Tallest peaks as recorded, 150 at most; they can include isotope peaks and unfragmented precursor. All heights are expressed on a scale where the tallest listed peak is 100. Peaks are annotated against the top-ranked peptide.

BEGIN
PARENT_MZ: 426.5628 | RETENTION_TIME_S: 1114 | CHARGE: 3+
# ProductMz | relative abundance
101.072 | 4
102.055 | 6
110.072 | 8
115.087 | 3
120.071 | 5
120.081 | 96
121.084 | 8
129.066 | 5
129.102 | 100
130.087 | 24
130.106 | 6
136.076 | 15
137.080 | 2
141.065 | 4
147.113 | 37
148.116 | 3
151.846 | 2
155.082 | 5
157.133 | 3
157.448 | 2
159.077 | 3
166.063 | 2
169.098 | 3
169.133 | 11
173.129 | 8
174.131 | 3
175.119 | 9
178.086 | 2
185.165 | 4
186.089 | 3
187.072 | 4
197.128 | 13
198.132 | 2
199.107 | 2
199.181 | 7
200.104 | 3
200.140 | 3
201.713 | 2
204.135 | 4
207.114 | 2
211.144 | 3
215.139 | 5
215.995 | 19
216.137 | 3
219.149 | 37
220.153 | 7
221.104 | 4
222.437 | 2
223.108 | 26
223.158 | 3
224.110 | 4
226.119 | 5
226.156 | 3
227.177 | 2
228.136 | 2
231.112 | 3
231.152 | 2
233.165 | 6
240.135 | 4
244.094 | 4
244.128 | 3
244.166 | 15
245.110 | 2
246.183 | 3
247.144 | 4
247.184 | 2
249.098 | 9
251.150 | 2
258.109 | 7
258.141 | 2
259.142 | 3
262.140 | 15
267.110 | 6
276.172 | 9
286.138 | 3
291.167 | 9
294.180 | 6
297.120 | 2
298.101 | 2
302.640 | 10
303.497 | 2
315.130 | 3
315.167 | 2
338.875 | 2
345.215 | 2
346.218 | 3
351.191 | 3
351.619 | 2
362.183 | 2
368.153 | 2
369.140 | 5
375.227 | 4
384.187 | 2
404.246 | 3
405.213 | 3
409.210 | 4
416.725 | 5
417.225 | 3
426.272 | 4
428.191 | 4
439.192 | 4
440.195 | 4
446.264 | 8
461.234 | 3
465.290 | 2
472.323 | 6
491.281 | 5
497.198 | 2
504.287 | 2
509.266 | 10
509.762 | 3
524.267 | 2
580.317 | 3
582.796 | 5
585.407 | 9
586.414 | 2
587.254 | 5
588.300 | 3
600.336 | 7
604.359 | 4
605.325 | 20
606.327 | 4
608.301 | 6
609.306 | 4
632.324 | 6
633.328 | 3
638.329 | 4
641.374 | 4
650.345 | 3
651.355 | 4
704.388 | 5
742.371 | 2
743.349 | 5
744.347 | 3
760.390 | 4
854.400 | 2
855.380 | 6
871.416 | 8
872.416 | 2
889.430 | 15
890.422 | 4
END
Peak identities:
129.102: y1-H2O
120.081: immonium F
147.113: y1
130.087: y1-NH3
262.140: y2
889.430: y8
509.266: y9++
871.416: y8-H2O
446.264: y4
121.084: immonium F isotope
258.109: int GEA
632.324: y6
130.106: y1-H2O isotope
102.055: immonium E
233.165: a2
743.349: y7-NH3
582.796: y10++
375.227: y3
760.390: y7
101.072: immonium Q
315.130: int EQG
244.128: y2-H2O
744.347: y7-NH3 isotope
633.328: y6 isotope
148.116: y1 isotope
405.213: int FKE
872.416: y8-H2O isotope
297.120: int EQG-H2O
315.167: b5-NH3++
742.371: y7-H2O
245.110: y2-NH3
Peptide: IFKEQGEALDK
Confidence: 99%
Modifications: none; Formula: C57H92N14O19; Matched intensity: 42%; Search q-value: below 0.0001; From protein: Malate dehydrogenase, cytoplasmic (EmuJ_000417100, A0A068Y451); Location: 108-118; Protein's organism: Echinococcus multilocularis; Observed mass: 1276.667 Da; Residues the ladder does not order: G6-E7

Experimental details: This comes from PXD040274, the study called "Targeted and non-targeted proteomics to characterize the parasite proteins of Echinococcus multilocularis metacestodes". The sample was taken from Echinococcus multilocularis. The sample: material: metacestode vesicle tissue; method: nanoLC C18, Q Exactive, data-dependent label-free. The sample was digested using trypsin. MS/MS fragmentation: HCD.